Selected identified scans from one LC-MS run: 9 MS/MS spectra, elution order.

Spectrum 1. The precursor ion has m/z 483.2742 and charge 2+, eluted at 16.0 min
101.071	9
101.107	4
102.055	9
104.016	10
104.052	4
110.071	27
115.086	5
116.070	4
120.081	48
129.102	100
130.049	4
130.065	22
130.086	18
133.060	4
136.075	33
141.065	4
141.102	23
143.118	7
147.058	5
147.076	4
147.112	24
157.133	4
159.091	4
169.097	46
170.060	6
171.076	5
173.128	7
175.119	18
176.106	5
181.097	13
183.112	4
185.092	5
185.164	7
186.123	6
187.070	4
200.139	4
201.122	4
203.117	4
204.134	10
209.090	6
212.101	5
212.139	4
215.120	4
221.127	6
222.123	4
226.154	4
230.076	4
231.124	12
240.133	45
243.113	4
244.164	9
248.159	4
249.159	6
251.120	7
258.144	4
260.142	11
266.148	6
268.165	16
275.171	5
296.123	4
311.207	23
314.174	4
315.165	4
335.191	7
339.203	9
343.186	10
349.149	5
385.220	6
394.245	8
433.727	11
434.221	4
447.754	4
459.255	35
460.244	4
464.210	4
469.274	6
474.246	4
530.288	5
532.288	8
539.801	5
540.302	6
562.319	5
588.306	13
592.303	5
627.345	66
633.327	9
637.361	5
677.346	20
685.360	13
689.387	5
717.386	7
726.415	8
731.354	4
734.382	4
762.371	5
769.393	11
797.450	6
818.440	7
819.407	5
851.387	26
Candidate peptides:
  APAVPAPSQK, 0.99
Modified residues: none; Backbone bonds with an ion: 8 of 9; Residues whose order the peaks leave open: P7-S8
Peaks accounted for:
* 101.071 = imm. Q
* 101.107 = imm. K
* 129.102 = y1-H2O
* 130.086 = y1-NH3
* 141.102 = a2
* 147.112 = y1
* 169.097 = b2
* 212.139 = a3
* 222.123 = b3-H2O
* 240.133 = b3
* 258.144 = y2-NH3
* 266.148 = int. PAP
* 268.165 = int. PAV
* 275.171 = y2
* 311.207 = a4
* 314.174 = y6^2
* 339.203 = b4
* 447.754 = y9^2
* 459.255 = y4
* 530.288 = y5
* 627.345 = y6
* 726.415 = y7
* 797.450 = y8

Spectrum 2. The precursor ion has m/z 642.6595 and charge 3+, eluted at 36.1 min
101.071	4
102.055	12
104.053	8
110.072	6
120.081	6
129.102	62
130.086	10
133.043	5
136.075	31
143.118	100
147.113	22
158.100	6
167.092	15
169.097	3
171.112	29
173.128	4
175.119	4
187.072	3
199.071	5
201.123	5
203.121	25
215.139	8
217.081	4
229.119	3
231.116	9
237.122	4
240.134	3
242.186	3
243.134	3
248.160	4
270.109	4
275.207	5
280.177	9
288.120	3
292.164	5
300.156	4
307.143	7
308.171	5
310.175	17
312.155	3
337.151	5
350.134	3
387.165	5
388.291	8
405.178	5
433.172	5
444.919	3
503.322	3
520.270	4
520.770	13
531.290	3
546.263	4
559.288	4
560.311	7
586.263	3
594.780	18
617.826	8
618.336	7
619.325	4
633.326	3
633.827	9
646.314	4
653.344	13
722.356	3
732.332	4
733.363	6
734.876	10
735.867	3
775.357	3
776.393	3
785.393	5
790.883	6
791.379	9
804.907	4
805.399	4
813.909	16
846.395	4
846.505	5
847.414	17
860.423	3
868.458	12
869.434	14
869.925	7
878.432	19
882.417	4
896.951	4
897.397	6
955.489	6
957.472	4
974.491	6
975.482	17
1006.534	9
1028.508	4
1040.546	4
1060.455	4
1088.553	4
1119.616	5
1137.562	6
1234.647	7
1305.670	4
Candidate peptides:
  GIEGTYADLC[Carbamidomethyl]TNKDLKK, 0.99
Modified residues: carbamidomethylation on C10; Backbone bonds with an ion: 13 of 16; Residues whose order the peaks leave open: G1-I2, T11-K13
Peaks accounted for:
* 102.055 = imm. E
* 129.102 = y1-H2O
* 130.086 = y1-NH3
* 133.043 = imm. C(cam)
* 136.075 = imm. Y
* 143.118 = a2
* 147.113 = y1
* 171.112 = b2
* 187.072 = int. EG
* 201.123 = int. DL-CO
* 215.139 = int. IE-CO
* 229.119 = int. DL
* 242.186 = int. LK
* 243.134 = int. IE
* 270.109 = int. EGT-H2O
* 275.207 = y2
* 288.120 = int. EGT
* 300.156 = b3
* 350.134 = int. YAD
* 388.291 = y3
* 503.322 = y4
* 560.311 = y9^2
* 617.826 = y10^2
* 653.344 = y11^2
* 734.876 = y12^2
* 776.393 = y13-H2O^2
* 785.393 = y13^2
* 804.907 = y14-H2O^2
* 805.399 = y14-NH3^2
* 813.909 = y14^2
* 846.505 = y7
* 869.434 = y15-H2O^2
* 869.925 = y15-NH3^2
* 878.432 = y15^2
* 1006.534 = y8
* 1119.616 = y9
* 1234.647 = y10
* 1305.670 = y11

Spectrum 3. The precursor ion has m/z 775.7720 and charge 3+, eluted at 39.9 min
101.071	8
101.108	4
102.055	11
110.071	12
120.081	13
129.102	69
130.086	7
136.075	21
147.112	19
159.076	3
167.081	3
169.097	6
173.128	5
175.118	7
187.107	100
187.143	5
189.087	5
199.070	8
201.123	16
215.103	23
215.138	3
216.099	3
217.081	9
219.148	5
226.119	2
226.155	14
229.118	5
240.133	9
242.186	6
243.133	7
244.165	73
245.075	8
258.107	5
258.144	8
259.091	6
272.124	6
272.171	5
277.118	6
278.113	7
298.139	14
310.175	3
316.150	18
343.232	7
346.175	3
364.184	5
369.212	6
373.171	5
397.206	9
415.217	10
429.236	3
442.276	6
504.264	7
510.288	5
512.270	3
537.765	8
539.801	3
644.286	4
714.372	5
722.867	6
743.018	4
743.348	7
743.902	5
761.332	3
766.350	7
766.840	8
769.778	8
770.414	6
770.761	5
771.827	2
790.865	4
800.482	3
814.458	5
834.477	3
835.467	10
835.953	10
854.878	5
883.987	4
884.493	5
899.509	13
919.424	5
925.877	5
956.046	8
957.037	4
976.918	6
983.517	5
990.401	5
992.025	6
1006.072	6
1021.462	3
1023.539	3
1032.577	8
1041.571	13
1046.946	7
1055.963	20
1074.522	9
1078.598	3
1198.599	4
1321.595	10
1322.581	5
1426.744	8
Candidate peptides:
  ESVVLKGQEAQVEKSELKVPK, 0.99
Modified residues: none; Backbone bonds with an ion: 10 of 20; Residues whose order the peaks leave open: E1-S2, G7-A10, Q11-K14, S15-K18
Peaks accounted for:
* 101.071 = imm. Q
* 101.108 = imm. K
* 102.055 = a1
* 129.102 = y1-H2O
* 130.086 = y1-NH3
* 147.112 = y1
* 189.087 = a2
* 199.070 = b2-H2O
* 217.081 = b2
* 226.155 = y2-H2O
* 244.165 = y2
* 298.139 = b3-H2O
* 316.150 = b3
* 343.232 = y3
* 397.206 = b4-H2O
* 415.217 = b4
* 510.288 = b5-H2O
* 512.270 = b10-H2O^2
* 769.778 = precursor-H2O^3
* 800.482 = y7
* 835.467 = y15^2
* 899.509 = y16^2
* 956.046 = y17^2
* 983.517 = b18-NH3^2
* 992.025 = b18^2
* 1023.539 = b10-H2O
* 1032.577 = b19-H2O^2
* 1041.571 = b10
Likely interfering peptide: DVGTDEEEETAKESTAEKDEL, charge 3, m/z 775.67; its peaks: b2 215.103, b3 272.124, b4 373.171, y4 504.264, y9 1021.462

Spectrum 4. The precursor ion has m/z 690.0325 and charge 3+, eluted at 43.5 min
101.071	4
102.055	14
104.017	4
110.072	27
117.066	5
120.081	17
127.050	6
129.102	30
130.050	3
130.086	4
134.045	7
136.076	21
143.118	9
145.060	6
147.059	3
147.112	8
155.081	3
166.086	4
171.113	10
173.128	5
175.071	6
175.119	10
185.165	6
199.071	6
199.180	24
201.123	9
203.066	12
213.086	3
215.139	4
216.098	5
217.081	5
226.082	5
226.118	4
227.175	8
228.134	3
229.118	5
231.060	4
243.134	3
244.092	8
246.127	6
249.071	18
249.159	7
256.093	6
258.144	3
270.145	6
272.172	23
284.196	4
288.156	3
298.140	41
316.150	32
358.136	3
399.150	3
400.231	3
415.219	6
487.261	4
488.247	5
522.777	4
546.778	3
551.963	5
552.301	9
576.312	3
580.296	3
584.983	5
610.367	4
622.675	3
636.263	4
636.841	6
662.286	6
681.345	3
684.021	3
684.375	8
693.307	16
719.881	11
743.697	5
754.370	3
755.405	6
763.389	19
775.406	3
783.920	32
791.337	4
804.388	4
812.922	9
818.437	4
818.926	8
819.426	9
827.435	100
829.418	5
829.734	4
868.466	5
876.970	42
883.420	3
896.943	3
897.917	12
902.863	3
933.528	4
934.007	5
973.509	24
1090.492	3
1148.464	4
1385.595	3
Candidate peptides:
  DSLVSGAAHREEELSALRK, 0.90
Modified residues: none; Backbone bonds with an ion: 7 of 18; Residues whose order the peaks leave open: D1-S2, H9-R18
Peaks accounted for:
* 102.055 = imm. E
* 110.072 = imm. H
* 117.066 = int. SG-CO
* 127.050 = int. SG-H2O
* 129.102 = y1-H2O
* 130.086 = y1-NH3
* 145.060 = int. SG
* 147.112 = y1
* 173.128 = int. SL-CO
* 175.071 = a2
* 201.123 = int. SL
* 203.066 = b2
* 215.139 = int. EL-CO
* 216.098 = int. SGA
* 243.134 = int. EL
* 288.156 = a3
* 298.140 = b3-H2O
* 316.150 = b3
* 415.219 = b4
* 584.983 = y16^3
* 622.675 = y17^3
* 684.021 = precursor-H2O^3
* 684.375 = y11^2
* 755.405 = y13^2
* 775.406 = y14-NH3^2
* 783.920 = y14^2
* 818.437 = y15-H2O^2
* 818.926 = y15-NH3^2
* 819.426 = y15-NH3^2 13C
* 827.435 = y15^2
* 876.970 = y16^2

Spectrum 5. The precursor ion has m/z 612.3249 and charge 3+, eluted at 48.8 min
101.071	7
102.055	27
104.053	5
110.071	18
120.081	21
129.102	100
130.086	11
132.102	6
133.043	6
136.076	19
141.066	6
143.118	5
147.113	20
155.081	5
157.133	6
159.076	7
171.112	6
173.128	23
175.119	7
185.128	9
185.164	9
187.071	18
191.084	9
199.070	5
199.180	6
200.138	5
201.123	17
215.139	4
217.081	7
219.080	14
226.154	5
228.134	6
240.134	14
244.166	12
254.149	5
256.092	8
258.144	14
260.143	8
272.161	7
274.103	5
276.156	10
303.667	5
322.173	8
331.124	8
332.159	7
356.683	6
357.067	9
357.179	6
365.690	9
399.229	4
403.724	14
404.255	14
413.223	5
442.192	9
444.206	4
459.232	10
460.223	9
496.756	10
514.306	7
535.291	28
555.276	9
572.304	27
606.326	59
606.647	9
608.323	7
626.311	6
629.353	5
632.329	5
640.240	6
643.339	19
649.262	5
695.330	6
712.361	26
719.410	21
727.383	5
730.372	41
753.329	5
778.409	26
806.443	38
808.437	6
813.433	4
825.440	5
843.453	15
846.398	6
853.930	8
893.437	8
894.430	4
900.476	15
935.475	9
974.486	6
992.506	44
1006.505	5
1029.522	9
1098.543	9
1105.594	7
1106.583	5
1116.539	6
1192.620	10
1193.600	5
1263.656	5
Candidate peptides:
  KSENIASLGESLAMKEK, 0.99
Modified residues: none; Backbone bonds with an ion: 13 of 16; Residues whose order the peaks leave open: S2-I5
Peaks accounted for:
* 102.055 = imm. E
* 104.053 = imm. M
* 129.102 = y1-H2O
* 130.086 = y1-NH3
* 141.066 = int. AS-H2O
* 143.118 = int. LG-CO
* 147.113 = y1
* 157.133 = int. IA-CO
* 159.076 = int. AS
* 171.112 = int. LG
* 173.128 = int. SL-CO
* 185.128 = int. IA
* 187.071 = int. GE
* 199.070 = int. SE-H2O
* 200.138 = int. NI-CO
* 201.123 = int. SL
* 217.081 = int. SE
* 228.134 = int. NI
* 254.149 = int. IAS-H2O
* 256.092 = int. GES-H2O
* 258.144 = y2-H2O
* 260.143 = int. MK
* 272.161 = int. IAS
* 274.103 = int. GES
* 276.156 = y2
* 303.667 = y5^2
* 322.173 = b6^2
* 331.124 = int. SEN
* 356.683 = b7-H2O^2
* 357.179 = b7-NH3^2
* 365.690 = b7^2
* 403.724 = y7^2
* 404.255 = y3
* 413.223 = b8-H2O^2
* 442.192 = b4-NH3
* 444.206 = int. SENI
* 460.223 = int. AMKE
* 496.756 = y9^2
* 535.291 = y4
* 555.276 = b5-NH3
* 572.304 = b5
* 606.326 = y5
* 606.647 = precursor-NH3^3
* 626.311 = b6-NH3
* 632.329 = y12^2
* 643.339 = b6
* 712.361 = b7-H2O
* 719.410 = y6
* 730.372 = b7
* 806.443 = y7
* 825.440 = b8-H2O
* 843.453 = b8
* 853.930 = y16^2
* 900.476 = b9
* 935.475 = y8
* 974.486 = y9-H2O
* 992.506 = y9
* 1029.522 = b10
* 1098.543 = b11-H2O
* 1105.594 = y10
* 1116.539 = b11
* 1192.620 = y11
* 1263.656 = y12

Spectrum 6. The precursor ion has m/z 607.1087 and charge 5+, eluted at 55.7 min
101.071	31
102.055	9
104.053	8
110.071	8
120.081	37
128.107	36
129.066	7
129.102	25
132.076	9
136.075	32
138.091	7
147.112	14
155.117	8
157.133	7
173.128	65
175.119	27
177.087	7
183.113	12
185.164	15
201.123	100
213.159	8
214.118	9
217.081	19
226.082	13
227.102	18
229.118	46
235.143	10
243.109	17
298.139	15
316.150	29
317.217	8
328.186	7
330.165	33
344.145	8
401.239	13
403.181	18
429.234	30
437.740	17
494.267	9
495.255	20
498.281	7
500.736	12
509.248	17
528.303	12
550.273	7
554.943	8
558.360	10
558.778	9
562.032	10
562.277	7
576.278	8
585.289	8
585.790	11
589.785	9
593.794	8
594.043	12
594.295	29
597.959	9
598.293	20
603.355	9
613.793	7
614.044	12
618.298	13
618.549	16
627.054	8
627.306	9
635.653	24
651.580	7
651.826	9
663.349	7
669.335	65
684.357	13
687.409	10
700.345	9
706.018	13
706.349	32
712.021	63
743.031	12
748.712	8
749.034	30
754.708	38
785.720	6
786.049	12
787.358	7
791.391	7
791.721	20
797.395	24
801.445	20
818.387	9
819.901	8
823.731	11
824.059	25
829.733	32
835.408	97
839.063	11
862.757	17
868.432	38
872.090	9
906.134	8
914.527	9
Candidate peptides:
  VTDLVNQQQTLEEKMREDRDSLVER, 0.99
Modified residues: none; Backbone bonds with an ion: 14 of 24; Residues whose order the peaks leave open: V1-T2, E13-E17, R19-E24
Peaks accounted for:
* 101.071 = imm. Q
* 102.055 = imm. E
* 104.053 = imm. M
* 173.128 = a2
* 175.119 = y1
* 183.113 = b2-H2O
* 201.123 = b2
* 298.139 = b3-H2O
* 316.150 = b3
* 328.186 = int. DLV
* 330.165 = int. TDL
* 401.239 = a4
* 429.234 = b4
* 437.740 = y7^2
* 495.255 = y8^2
* 528.303 = b5
* 554.943 = y13^3
* 597.959 = y14^3
* 635.653 = y15^3
* 669.335 = y16^3
* 712.021 = y17^3
* 754.708 = y18^3
* 797.395 = y19^3
* 835.408 = y20^3
* 868.432 = y21^3
* 906.134 = y22^3
Likely interfering peptide: QPRTHYYAVAVVKKGGSFQLNELQGLK, charge 5, m/z 607.14; its peaks: y1 147.112, y3 317.217, y5 558.360, y7 801.445, y8 914.527

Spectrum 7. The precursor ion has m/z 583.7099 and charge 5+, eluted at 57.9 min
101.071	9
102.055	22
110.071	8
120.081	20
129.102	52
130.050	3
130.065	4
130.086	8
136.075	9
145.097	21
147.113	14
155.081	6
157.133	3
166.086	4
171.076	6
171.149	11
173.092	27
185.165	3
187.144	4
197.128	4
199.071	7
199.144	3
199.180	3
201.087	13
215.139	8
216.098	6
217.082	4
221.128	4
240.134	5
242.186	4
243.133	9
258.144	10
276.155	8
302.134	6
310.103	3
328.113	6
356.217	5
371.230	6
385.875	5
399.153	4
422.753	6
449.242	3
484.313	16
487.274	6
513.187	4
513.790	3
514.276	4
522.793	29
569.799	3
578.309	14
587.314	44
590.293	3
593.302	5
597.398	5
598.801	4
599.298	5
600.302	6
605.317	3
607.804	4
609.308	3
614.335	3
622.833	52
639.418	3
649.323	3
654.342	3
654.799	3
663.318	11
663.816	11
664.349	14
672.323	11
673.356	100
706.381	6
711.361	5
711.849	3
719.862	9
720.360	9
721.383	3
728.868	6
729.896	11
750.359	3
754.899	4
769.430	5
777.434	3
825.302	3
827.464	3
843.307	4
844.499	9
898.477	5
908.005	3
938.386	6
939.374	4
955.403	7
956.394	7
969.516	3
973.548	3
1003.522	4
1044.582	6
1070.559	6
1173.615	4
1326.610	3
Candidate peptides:
  QSEADNNTLKLELITAEAEGNRLKEK, 0.90
Modified residues: none; Backbone bonds with an ion: 12 of 25; Residues whose order the peaks leave open: Q1-S2, E3-L11, G20-K24
Peaks accounted for:
* 101.071 = a1
* 102.055 = imm. E
* 129.102 = y1-H2O
* 130.086 = y1-NH3
* 145.097 = int. TA-CO
* 147.113 = y1
* 155.081 = int. TA-H2O
* 173.092 = int. TA
* 187.144 = int. TL-CO
* 197.128 = int. TL-H2O
* 199.071 = b2-NH3
* 201.087 = int. EA
* 215.139 = int. TL
* 216.098 = b2
* 217.082 = int. SE
* 242.186 = int. LK
* 243.133 = int. LE
* 258.144 = y2-H2O
* 276.155 = y2
* 302.134 = int. TAE
* 328.113 = b3-NH3
* 356.217 = int. LEL
* 371.230 = int. KLE
* 399.153 = b4-NH3
* 422.753 = y7^2
* 449.242 = y12^3
* 484.313 = int. LKLE
* 487.274 = y8^2
* 513.790 = y9-H2O^2
* 514.276 = y9-NH3^2
* 522.793 = y9^2
* 578.309 = y10-H2O^2
* 587.314 = y10^2
* 598.801 = b11-H2O^2
* 599.298 = b11-H2O^2 13C
* 607.804 = b11^2
* 622.833 = y11^2
* 663.318 = b12-H2O^2
* 663.816 = b12-NH3^2
* 664.349 = y12-H2O^2
* 672.323 = b12^2
* 673.356 = y12^2
* 719.862 = b13-H2O^2
* 720.360 = b13-NH3^2
* 721.383 = y13-NH3^2
* 728.868 = b13^2
* 729.896 = y13^2
* 777.434 = y14-H2O^2
* 843.307 = b8-NH3
* 844.499 = y7
* 955.403 = b9-H2O
* 956.394 = b9-NH3
* 973.548 = y8
* 1044.582 = y9
* 1173.615 = y10
* 1326.610 = b12-NH3

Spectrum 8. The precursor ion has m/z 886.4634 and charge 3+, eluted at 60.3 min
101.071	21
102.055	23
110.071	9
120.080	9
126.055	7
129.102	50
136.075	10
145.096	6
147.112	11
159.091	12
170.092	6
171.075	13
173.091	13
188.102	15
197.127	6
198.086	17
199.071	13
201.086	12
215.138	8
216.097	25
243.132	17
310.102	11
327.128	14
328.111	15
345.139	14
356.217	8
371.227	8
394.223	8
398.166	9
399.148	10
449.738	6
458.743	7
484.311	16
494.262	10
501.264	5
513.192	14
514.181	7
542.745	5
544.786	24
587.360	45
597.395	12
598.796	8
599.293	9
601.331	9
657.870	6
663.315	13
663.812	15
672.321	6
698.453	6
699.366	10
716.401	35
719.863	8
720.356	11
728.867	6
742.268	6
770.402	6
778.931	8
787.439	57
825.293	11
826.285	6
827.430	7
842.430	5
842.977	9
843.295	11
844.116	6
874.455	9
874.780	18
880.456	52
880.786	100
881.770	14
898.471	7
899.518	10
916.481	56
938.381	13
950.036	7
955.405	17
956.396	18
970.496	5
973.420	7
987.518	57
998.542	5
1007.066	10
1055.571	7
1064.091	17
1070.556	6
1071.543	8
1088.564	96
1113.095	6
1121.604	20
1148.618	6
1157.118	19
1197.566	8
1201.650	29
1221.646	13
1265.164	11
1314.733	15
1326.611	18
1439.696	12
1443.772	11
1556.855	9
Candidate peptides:
  QSEADNNTLKLELITAEAEGNRLK, 0.99
Modified residues: none; Backbone bonds with an ion: 20 of 23; Residues whose order the peaks leave open: G20-L23
Peaks accounted for:
* 101.071 = a1
* 102.055 = imm. E
* 129.102 = y1-H2O
* 145.096 = int. TA-CO
* 147.112 = y1
* 173.091 = int. TA
* 188.102 = a2
* 197.127 = int. TL-H2O
* 198.086 = b2-H2O
* 199.071 = b2-NH3
* 201.086 = int. EA
* 215.138 = int. TL
* 216.097 = b2
* 243.132 = int. LE
* 327.128 = b3-H2O
* 328.111 = b3-NH3
* 345.139 = b3
* 356.217 = int. LEL
* 371.227 = int. KLE
* 394.223 = y7^2
* 398.166 = b4-H2O
* 399.148 = b4-NH3
* 449.738 = y8-H2O^2
* 458.743 = y8^2
* 484.311 = int. LKLE
* 494.262 = y9^2
* 513.192 = b5-H2O
* 514.181 = b5-NH3
* 542.745 = b10-NH3^2
* 544.786 = y10^2
* 587.360 = y5
* 598.796 = b11-H2O^2
* 599.293 = b11-NH3^2
* 601.331 = y11^2
* 657.870 = y12^2
* 663.315 = b12-H2O^2
* 663.812 = b12-NH3^2
* 672.321 = b12^2
* 716.401 = y6
* 719.863 = b13-H2O^2
* 720.356 = b13-NH3^2
* 728.867 = b13^2
* 742.268 = b7-NH3
* 778.931 = y14^2
* 787.439 = y7
* 842.977 = y15^2
* 880.456 = precursor-H2O^3
* 880.786 = precursor-NH3^3
* 898.471 = y8-H2O
* 899.518 = y16^2
* 916.481 = y8
* 950.036 = y17^2
* 955.405 = b9-H2O
* 956.396 = b9-NH3
* 970.496 = y9-NH3
* 973.420 = b9
* 987.518 = y9
* 1007.066 = y18^2
* 1055.571 = y19-NH3^2
* 1064.091 = y19^2
* 1070.556 = y10-H2O
* 1071.543 = y10-NH3
* 1088.564 = y10
* 1113.095 = y20-NH3^2
* 1121.604 = y20^2
* 1157.118 = y21^2
* 1197.566 = b11-NH3
* 1201.650 = y11
* 1221.646 = y22^2
* 1265.164 = y23^2
* 1314.733 = y12
* 1326.611 = b12-NH3
* 1439.696 = b13-NH3
* 1443.772 = y13
* 1556.855 = y14

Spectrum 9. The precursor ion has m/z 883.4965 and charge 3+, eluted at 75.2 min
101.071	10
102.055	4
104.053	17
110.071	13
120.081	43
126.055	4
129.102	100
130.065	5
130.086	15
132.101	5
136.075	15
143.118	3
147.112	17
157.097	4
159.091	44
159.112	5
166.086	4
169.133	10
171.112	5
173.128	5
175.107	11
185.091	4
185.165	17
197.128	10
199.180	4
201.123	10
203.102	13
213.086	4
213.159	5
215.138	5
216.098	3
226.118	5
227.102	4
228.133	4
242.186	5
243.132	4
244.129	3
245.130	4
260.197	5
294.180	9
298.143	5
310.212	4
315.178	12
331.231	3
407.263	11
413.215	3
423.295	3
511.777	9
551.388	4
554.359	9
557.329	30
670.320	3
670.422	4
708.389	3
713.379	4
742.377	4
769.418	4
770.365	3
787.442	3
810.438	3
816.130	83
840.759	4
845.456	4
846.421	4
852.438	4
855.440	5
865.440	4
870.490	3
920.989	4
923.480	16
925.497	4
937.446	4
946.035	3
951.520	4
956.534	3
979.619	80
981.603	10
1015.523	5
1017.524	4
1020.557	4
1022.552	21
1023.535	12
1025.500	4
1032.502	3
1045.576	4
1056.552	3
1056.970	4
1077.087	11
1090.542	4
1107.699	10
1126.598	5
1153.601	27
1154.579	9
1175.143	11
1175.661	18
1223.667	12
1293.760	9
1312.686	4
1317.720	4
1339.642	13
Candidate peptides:
  TTPPVLEATSQVMWKPVLLPEALK, 0.90
Modified residues: none; Backbone bonds with an ion: 11 of 23; Residues whose order the peaks leave open: P4-V5, E7-W14, P16-L18, P20-E21
Peaks accounted for:
* 101.071 = imm. Q
* 102.055 = imm. E
* 104.053 = imm. M
* 129.102 = y1-H2O
* 130.086 = y1-NH3
* 147.112 = y1
* 159.091 = imm. W
* 175.107 = a2
* 185.091 = b2-H2O
* 203.102 = b2
* 242.186 = y2-H2O
* 260.197 = y2
* 294.180 = int. PPV
* 310.212 = int. PVL
* 331.231 = y3
* 407.263 = int. PPVL
* 423.295 = int. PVLL
* 554.359 = y10^2
* 557.329 = y5
* 670.422 = y6
* 816.130 = y22^3
* 979.619 = y9
* 1020.557 = y18^2
* 1077.087 = y19^2
* 1107.699 = y10
* 1175.143 = y21^2

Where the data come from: The sample was sourced from Homo sapiens. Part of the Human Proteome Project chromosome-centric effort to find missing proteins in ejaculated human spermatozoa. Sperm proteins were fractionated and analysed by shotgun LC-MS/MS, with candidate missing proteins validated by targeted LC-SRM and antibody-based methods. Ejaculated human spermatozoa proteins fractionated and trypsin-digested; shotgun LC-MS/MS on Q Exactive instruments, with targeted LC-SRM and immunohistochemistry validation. Recorded for this sample: material: ejaculated spermatozoa. The proteins had been digested by trypsin. Spectra were acquired by HCD fragmentation.